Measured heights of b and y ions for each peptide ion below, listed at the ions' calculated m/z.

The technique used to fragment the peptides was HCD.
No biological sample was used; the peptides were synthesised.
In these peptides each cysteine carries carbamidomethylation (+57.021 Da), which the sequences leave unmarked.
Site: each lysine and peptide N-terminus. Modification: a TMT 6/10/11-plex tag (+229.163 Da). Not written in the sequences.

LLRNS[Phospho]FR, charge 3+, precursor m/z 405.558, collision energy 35
* 175.12, Intensität 65.0 <y1>
* 306.72, Intensität 61.0 <b3^2>
* 322.19, Intensität 51.0 <y2>
* 343.25, Intensität 100.0 <b1>
* 363.74, Intensität 34.0 <b4^2>
* 447.24, Intensität 2.0 <b5^2>
* 456.34, Intensität 46.0 <b2>

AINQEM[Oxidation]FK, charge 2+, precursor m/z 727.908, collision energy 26
* 301.21, Intensität 78.0 <b1>
* 376.28, Intensität 44.0 <y1>
* 414.29, Intensität 100.0 <b2>
* 523.34, Intensität 34.0 <y2>
* 528.33, Intensität 36.0 <b3>
* 577.81, Intensität 13.0 <y7^2>
* 656.39, Intensität 33.0 <b4>
* 670.38, Intensität 39.0 <y3>
* 785.44, Intensität 62.0 <b5>
* 799.42, Intensität 24.0 <y4>
* 927.48, Intensität 19.0 <y5>
* 932.47, Intensität 19.0 <b6>
* 1041.52, Intensität 78.0 <y6>
* 1079.54, Intensität 24.0 <b7>
* 1154.61, Intensität 35.0 <y7>

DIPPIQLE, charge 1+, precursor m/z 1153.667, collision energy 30
* 345.20, Intensität 17.0 <b1>
* 458.28, Intensität 46.0 <b2>
* 555.33, Intensität 15.0 <b3>
* 599.34, Intensität 2.0 <y5>
* 652.39, Intensität 1.0 <b4>
* 696.39, Intensität 100.0 <y6>
* 765.47, Intensität 15.0 <b5>
* 809.48, Intensität 5.0 <y7>
* 893.53, Intensität 19.0 <b6>
* 1006.61, Intensität 11.0 <b7>

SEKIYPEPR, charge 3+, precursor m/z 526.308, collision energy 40
* 175.12, Intensität 64.0 <y1>
* 272.17, Intensität 100.0 <y2>
* 317.20, Intensität 7.0 <b1>
* 402.26, Intensität 27.0 <b3^2>
* 446.24, Intensität 11.0 <b2>
* 458.80, Intensität 48.0 <b4^2>
* 498.27, Intensität 21.0 <y4>
* 540.33, Intensität 58.0 <b5^2>
* 566.34, Intensität 6.0 <y7^2>
* 588.86, Intensität 7.0 <b6^2>
* 630.86, Intensität 4.0 <y8^2>
* 653.38, Intensität 43.0 <b7^2>
* 661.33, Intensität 12.0 <y5>
* 774.41, Intensität 7.0 <y6>
* 803.50, Intensität 4.0 <b3>
* 916.59, Intensität 4.0 <b4>
* 1079.65, Intensität 3.0 <b5>

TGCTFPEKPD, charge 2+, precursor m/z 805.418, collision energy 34
* 231.10, Intensität 8.0 <y2>
* 331.22, Intensität 21.0 <b1>
* 388.24, Intensität 7.0 <b2>
* 548.27, Intensität 15.0 <b3>
* 588.36, Intensität 19.0 <y3>
* 649.32, Intensität 33.0 <b4>
* 690.37, Intensität 100.0 <b8^2>
* 717.40, Intensität 5.0 <y4>
* 738.90, Intensität 5.0 <b9^2>
* 796.39, Intensität 65.0 <b5>
* 814.45, Intensität 66.0 <y5>
* 961.52, Intensität 14.0 <y6>
* 1022.48, Intensität 24.0 <b7>
* 1062.57, Intensität 7.0 <y7>
* 1222.60, Intensität 17.0 <y8>
* 1279.62, Intensität 11.0 <y9>

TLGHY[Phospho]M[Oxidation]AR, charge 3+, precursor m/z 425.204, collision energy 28
* 175.12, Intensität 13.0 <y1>
* 246.16, Intensität 6.0 <y2>
* 319.69, Intensität 55.0 <b4^2>
* 331.22, Intensität 12.0 <b1>
* 387.14, Intensität 36.0 <y5^2>
* 393.19, Intensität 11.0 <y3>
* 415.65, Intensität 13.0 <y6^2>
* 441.21, Intensität 28.0 <b5^2>
* 444.30, Intensität 13.0 <b2>
* 472.20, Intensität 5.0 <y7^2>
* 501.32, Intensität 100.0 <b3>
* 514.73, Intensität 20.0 <b6^2>
* 550.25, Intensität 13.0 <b7^2>
* 636.22, Intensität 41.0 <y4>
* 638.38, Intensität 8.0 <b4>

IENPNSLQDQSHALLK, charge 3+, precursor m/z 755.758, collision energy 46
* 343.25, Intensität 39.0 <b1>
* 376.28, Intensität 77.0 <y1>
* 472.30, Intensität 64.0 <b2>
* 489.36, Intensität 43.0 <y2>
* 586.34, Intensität 100.0 <b3>
* 602.44, Intensität 30.0 <y3>
* 673.48, Intensität 28.0 <y4>
* 683.39, Intensität 6.0 <b4>
* 797.44, Intensität 20.0 <b5>
* 810.54, Intensität 5.0 <y5>
* 840.47, Intensität 2.0 <y13^2>
* 884.47, Intensität 15.0 <b6>
* 897.57, Intensität 2.0 <y6>
* 997.55, Intensität 4.0 <b7>
* 1125.61, Intensität 2.0 <b8>
* 1240.64, Intensität 3.0 <b9>

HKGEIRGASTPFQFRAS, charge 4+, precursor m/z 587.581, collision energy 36
* 106.05, Intensität 17.9 <y1>
* 177.09, Intensität 7.1 <y2>
* 362.75, Intensität 14.3 <b2^2>
* 367.23, Intensität 10.7 <b1>
* 393.92, Intensität 28.6 <b6^3>
* 426.72, Intensität 35.7 <y7^2>
* 436.60, Intensität 7.1 <b8^3>
* 455.78, Intensität 92.9 <b4^2>
* 465.61, Intensität 17.9 <b9^3>
* 480.26, Intensität 35.7 <y4>
* 499.30, Intensität 71.4 <b10^3>
* 512.32, Intensität 10.7 <b5^2>
* 531.65, Intensität 21.4 <b11^3>
* 580.67, Intensität 50.0 <b12^3>
* 608.32, Intensität 64.3 <y5>
* 623.36, Intensität 67.9 <b13^3>
* 661.03, Intensität 17.9 <y16^3>
* 672.38, Intensität 28.6 <b14^3>
* 719.38, Intensität 100.0 <y13^2>
* 748.44, Intensität 25.0 <b10^2>
* 755.38, Intensität 46.4 <y6>
* 852.44, Intensität 60.7 <y7>
* 870.50, Intensität 17.9 <b12^2>
* 934.53, Intensität 10.7 <b13^2>
* 1168.57, Intensität 10.7 <y11>

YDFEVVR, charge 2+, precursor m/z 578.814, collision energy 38
* 175.12, Intensität 96.0 <y1>
* 274.19, Intensität 8.0 <y2>
* 373.26, Intensität 28.0 <y3>
* 393.23, Intensität 12.0 <b1>
* 502.30, Intensität 4.0 <y4>
* 508.26, Intensität 57.0 <b2>
* 649.37, Intensität 68.0 <y5>
* 655.33, Intensität 29.0 <b3>
* 764.39, Intensität 15.0 <y6>
* 784.37, Intensität 100.0 <b4>
* 883.44, Intensität 43.0 <b5>
* 982.51, Intensität 11.0 <b6>

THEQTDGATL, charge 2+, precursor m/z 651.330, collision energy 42
* 132.10, Intensität 16.0 <y1>
* 233.15, Intensität 41.0 <y2>
* 331.22, Intensität 32.0 <b1>
* 413.72, Intensität 15.0 <b5^2>
* 468.28, Intensität 93.0 <b2>
* 471.23, Intensität 62.0 <b6^2>
* 499.74, Intensität 68.0 <b7^2>
* 597.32, Intensität 100.0 <b3>
* 725.38, Intensität 29.0 <b4>
* 826.43, Intensität 5.0 <b5>
* 941.45, Intensität 20.0 <b6>
* 998.47, Intensität 21.0 <b7>
* 1069.51, Intensität 5.0 <b8>